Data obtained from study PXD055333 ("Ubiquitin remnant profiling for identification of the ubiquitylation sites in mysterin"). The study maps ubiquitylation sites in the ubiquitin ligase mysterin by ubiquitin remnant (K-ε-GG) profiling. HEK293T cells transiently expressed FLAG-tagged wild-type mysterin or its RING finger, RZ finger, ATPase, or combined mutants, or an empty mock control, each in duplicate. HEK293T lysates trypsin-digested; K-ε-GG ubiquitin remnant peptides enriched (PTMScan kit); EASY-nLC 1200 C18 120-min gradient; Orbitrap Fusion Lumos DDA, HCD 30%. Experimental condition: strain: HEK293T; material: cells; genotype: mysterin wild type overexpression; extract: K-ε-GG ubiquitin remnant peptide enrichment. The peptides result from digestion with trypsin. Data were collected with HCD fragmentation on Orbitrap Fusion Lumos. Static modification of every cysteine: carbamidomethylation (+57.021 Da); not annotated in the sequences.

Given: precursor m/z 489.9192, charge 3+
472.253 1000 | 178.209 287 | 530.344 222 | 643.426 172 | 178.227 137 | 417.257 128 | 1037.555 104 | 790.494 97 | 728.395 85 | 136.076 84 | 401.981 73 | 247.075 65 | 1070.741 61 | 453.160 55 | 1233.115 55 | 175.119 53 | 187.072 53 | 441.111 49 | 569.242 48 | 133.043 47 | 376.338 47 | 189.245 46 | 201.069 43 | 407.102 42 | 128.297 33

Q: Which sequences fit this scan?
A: MDALSCFLIK[GG]R (prob. 0.99)

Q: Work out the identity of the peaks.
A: 133.043 -> imm. C(cam) | 175.119 -> y1 | 247.075 -> b2 | 417.257 -> y2 | 530.344 -> y3 | 643.426 -> y4 | 790.494 -> y5 | 1037.555 -> y7

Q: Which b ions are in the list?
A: b2.

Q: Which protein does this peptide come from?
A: Protein TANC1 (TANC1, Q9C0D5), residues 795 to 805.

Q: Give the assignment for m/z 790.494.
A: That peak, m/z 790.494, is y5: the last 5 residues (FLIKR), charge 1+.